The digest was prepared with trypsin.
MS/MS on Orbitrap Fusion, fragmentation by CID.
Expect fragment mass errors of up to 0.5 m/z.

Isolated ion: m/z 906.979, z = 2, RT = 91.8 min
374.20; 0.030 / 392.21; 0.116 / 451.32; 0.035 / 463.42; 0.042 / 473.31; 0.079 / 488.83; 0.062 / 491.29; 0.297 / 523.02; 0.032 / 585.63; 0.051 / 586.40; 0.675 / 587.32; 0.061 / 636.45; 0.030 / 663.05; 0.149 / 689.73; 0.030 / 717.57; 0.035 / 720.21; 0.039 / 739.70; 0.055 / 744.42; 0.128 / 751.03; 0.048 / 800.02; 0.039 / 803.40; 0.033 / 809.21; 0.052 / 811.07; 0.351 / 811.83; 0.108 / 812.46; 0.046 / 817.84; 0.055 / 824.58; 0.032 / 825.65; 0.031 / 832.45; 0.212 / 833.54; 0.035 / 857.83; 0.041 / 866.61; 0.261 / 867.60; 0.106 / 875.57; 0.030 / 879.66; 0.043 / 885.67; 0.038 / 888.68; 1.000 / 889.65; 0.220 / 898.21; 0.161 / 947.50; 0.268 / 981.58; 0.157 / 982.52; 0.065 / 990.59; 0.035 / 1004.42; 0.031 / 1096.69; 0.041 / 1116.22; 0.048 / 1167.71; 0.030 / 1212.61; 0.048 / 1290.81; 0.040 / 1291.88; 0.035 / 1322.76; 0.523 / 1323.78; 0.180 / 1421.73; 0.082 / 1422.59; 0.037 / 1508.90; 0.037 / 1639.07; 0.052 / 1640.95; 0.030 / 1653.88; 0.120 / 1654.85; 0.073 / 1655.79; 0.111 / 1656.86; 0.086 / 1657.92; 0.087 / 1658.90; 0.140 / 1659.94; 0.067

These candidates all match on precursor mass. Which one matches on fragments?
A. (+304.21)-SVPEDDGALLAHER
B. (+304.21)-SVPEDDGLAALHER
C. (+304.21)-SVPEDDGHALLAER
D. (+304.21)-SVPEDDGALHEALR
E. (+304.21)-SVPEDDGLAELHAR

C

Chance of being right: 99%
Labelled peaks: 866.61 [y8]; 981.58 [y9]; 1096.69 [y10]; 1322.76 [y12]; 1421.73 [y13]; 392.21 [b1]; 717.57 [b4]; 832.45 [b5]; 947.50 [b6]; 1004.42 [b7]; 1212.61 [b9]; 473.31 [b2-H2O]; 811.07 [b13-H2O 2+]; 463.42 [a2]; 491.29 [b2 or y9 2+]; 898.21 [prec-H2O 2+]; 833.54 [b5 iso1]; 867.60 [y8 iso1]; 982.52 [y9 iso1]; 1323.78 [y12 iso1]; 1422.59 [y13 iso1]